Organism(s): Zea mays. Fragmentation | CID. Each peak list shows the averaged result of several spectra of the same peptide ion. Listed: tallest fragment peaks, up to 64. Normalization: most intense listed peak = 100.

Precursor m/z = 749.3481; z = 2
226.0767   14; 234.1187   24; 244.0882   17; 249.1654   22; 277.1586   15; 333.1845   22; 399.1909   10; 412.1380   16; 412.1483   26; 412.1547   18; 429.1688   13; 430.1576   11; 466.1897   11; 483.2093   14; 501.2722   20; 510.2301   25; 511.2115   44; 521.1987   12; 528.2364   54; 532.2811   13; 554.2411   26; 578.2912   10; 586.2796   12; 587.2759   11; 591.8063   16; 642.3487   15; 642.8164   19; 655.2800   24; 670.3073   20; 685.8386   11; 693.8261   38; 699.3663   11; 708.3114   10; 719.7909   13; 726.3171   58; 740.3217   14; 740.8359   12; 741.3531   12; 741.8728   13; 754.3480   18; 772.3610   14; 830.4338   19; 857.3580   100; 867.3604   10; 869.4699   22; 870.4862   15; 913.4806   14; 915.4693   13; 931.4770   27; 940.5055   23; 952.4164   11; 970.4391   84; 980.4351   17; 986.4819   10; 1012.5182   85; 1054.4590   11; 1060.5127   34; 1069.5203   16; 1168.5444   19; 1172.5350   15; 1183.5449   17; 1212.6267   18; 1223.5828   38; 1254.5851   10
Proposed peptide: ENANVIMATYEDK - near certain, 99%
Modifications: none
Formula: C63H100N16O24S
Theoretical neutral mass: 1496.6817 Da
Bonds covered: 8 of 12
Order not shown by the fragments: E1-N2, Y10-K13
Assignments:
226.08 → b2-H2O
244.09 → b2
399.19 → int. NANV
412.15 → b4-NH3
429.17 → b4
510.23 → b5-H2O
511.21 → b5-NH3
528.24 → b5
554.24 → y4
655.28 → y5
708.31 → y6-H2O
726.32 → y6
740.32 → precursor-H2O++
740.84 → precursor-NH3++
754.35 → b7-H2O
772.36 → b7
857.36 → y7
952.42 → y8-H2O
970.44 → y8
1069.52 → y9
1183.54 → y10
1254.59 → y11